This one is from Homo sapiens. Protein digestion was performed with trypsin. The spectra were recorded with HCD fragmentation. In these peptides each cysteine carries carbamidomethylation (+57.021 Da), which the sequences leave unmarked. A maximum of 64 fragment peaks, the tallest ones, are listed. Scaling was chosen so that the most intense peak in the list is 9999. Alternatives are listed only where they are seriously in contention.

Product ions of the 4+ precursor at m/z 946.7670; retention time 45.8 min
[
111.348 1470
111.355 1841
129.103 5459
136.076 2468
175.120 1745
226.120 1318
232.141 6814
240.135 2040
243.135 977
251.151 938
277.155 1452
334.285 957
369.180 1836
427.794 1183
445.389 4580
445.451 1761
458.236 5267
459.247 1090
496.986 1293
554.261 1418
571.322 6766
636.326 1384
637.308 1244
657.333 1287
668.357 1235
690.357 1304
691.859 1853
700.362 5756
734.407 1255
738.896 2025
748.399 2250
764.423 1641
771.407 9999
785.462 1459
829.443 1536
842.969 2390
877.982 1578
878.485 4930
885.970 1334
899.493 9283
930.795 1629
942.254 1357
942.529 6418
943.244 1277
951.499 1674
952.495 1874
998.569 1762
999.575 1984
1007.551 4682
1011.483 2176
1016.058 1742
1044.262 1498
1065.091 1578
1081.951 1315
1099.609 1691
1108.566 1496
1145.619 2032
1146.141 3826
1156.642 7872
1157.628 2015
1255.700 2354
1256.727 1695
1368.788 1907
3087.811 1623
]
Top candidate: VSTEHTNNKIEKIYIMKADTVIVGTVKAELPEGR
Estimated probability: 99%
Alternative assignments: none
Formula: C166H279N45O53S | Calculated mass: 3783.0241 Da | Error: +3.9 ppm | Organism: Homo sapiens
Peak assignments:
136.076,imm. Y
175.120,y1+
232.141,y2+
243.135,internal-IE
277.155,y5-H2O++
458.236,y4+
554.261,b5+
571.322,y5+
700.362,y6+
738.896,b13-H2O++
771.407,y7+
829.443,b14++
877.982,y17++
885.970,b15++
899.493,y8+
942.254,precursor-H2O++++
951.499,b16++
998.569,y9+
999.575,y9+ isotope
1007.551,y19++
1011.483,b9+
1099.609,y10+
1108.566,b19++
1145.619,y21++
1156.642,y11+
1255.700,y12+
1368.788,y13+